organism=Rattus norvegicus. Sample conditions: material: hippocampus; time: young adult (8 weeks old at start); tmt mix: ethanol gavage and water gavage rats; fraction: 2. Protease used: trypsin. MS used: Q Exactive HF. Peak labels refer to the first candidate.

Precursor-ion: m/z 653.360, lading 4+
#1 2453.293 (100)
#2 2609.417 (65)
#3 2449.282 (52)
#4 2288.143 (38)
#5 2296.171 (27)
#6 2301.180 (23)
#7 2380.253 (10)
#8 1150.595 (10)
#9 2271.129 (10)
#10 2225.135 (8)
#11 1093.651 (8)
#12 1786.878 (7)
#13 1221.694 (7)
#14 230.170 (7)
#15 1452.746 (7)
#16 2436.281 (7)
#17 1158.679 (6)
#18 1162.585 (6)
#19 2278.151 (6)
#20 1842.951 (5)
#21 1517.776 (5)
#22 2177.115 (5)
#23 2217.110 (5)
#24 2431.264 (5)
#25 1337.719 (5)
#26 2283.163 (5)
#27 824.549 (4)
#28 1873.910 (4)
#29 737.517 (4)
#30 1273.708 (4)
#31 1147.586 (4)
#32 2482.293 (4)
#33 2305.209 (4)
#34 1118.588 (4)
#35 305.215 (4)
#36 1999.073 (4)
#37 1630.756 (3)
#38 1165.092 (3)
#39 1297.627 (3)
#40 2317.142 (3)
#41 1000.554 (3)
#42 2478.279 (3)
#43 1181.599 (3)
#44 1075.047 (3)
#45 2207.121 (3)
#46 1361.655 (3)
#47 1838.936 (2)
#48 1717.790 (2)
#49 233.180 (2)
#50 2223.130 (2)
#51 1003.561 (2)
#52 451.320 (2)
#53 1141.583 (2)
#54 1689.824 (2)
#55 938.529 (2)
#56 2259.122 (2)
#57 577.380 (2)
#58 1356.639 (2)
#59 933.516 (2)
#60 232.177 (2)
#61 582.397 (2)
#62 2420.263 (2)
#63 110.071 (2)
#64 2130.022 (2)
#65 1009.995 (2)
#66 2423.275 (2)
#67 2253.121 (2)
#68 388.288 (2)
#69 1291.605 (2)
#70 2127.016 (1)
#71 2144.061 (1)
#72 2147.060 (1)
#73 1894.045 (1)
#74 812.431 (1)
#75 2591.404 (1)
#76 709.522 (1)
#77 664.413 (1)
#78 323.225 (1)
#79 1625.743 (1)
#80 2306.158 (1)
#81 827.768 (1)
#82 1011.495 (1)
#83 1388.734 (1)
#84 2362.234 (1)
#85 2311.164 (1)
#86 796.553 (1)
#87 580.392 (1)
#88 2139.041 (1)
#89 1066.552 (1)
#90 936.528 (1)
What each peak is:
y1 +K[+304.2071] 451.320
y4 +K[+304.2071]DC[+57.0215] 1158.679
y5 +D 1273.708
y6 +D 1388.734
y7 +E 1517.776
y9 +GD 1689.824
y10 +P 1786.878
y11 +S 1873.910
b1 +[+304.2071]-K[+304.2071] 737.517
b2 +S 824.549
b5 +PGD 1093.651
b7 +ED 1337.719
b8 +D 1452.746
a1 709.522
a2 796.553
whole tag 305.215
Best match: [+304.2071]-K[+304.2071]SPGDEDDK[+304.2071]DC[+57.0215]K[+304.2071]
Confidence: 90%
Elemental formula: C86[13C]28H188N20[15N]8O37S; Share of listed intensity explained: 12%; Bonds covered: 8 of 11; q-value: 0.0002; Protein match: Hepatoma-derived growth factor-related protein 3 (Hdgfl3, Q923W4); Position in protein: 160-171; Protein's organism: Rattus norvegicus; Measured neutral mass: 2609.411 Da